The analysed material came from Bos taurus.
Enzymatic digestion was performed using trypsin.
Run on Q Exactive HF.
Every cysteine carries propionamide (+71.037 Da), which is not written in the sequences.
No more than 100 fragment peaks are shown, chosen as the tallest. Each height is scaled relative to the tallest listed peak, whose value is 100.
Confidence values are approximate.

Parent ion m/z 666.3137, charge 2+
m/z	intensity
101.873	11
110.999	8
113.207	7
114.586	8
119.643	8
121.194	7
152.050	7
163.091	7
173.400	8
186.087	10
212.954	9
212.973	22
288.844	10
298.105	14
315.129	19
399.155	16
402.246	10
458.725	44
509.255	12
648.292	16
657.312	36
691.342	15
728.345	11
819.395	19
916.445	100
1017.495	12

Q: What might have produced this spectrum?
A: QGETPGASSDLNR [99%]

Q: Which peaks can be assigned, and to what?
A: {"b_2+": 186.09, "b_3-NH3+": 298.11, "b_3+": 315.13, "b_4-NH3+": 399.16, "y_3+": 402.25, "y_9++": 458.73, "y_10++": 509.26, "precursor-H2O++": 657.31, "y_6+": 691.34, "y_8+": 819.40, "y_9+": 916.45, "y_10+": 1017.50}